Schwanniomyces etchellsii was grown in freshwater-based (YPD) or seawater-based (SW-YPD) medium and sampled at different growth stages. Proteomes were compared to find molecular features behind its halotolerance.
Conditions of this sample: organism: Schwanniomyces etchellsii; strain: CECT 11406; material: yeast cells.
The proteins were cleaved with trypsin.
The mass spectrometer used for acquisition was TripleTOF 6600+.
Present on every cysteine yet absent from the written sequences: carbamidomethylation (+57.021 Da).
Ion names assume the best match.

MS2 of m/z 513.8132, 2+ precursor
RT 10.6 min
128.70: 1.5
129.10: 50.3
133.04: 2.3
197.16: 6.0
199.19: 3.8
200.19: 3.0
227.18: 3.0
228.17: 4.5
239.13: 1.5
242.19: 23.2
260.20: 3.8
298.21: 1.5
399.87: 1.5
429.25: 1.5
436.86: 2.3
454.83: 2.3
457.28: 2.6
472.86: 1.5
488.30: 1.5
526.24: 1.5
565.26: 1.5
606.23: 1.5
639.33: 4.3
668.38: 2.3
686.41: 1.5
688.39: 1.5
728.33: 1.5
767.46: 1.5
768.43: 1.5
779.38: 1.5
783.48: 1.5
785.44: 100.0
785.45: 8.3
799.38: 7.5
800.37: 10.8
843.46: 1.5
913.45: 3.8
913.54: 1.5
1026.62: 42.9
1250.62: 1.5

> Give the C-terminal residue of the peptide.
Lysine, i.e. K.

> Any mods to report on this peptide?
The answer is no.

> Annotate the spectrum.
  260.20 y2 +LK
  488.30 y4 +VE
  688.39 y6 +AE
  785.44 y7 +P
  913.54 y8 +K
  457.28 y8²⁺
  242.19 b2 +LK
  129.10 y1-H2O
  768.43 y7-NH3
  1026.62 precursor
  639.33 int PAEVEL

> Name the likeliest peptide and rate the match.
#1 LKPAEVELK | 98%

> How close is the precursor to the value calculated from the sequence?
The calculated m/z is 513.8133, so the error is -0.2 ppm.

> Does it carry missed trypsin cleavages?
No, none.

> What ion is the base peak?
The peak at m/z 785.44 is assigned to y7, which represents the last 7 residues (PAEVELK), charge 1+.